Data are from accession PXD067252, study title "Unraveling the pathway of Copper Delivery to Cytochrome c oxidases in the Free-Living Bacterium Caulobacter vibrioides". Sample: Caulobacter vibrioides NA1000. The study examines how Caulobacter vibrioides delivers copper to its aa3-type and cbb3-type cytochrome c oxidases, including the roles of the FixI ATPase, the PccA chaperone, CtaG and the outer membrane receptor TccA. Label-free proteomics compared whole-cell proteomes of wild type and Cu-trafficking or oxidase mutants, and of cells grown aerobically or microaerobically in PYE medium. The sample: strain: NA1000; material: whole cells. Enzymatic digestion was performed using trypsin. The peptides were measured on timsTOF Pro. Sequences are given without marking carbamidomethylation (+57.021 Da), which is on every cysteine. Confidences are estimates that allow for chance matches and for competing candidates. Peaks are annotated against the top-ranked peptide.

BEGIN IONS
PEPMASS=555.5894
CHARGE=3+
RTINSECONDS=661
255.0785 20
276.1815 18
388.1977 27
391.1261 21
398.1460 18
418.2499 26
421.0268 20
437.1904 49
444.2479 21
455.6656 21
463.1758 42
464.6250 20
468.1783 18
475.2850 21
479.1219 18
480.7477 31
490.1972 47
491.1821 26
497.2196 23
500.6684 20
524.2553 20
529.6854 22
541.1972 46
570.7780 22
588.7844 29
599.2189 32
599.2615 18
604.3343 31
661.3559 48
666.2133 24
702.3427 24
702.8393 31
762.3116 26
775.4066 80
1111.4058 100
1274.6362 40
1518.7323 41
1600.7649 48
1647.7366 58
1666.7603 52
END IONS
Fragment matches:
475.2850	y4
604.3343	y5 +E
661.3559	y6 +G
775.4066	y7 +N
388.1977	y7^2+
480.7477	y9^2+ +GQ
524.2553	y10^2+ +S
1274.6362	y12 +VQ
702.3427	y13^2+ +E
391.1261	b3 +M(ox)NE
490.1972	b4 +V
762.3116	b7 +QSG
702.8393	y13^2+ iso1
Best hit: M(ox)NEVQSGQNGEEAKK
Certainty: secure
Competing matches: nothing close
Modifications: oxidation on M1 | Molecular formula: C65H109N21O28S | Calculated monoisotopic mass: 1663.7472 Da | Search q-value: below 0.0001 | Species: Caulobacter vibrioides | Measured neutral mass: 1663.746 Da | Order not shown by the fragments: M1-N2, E12-K15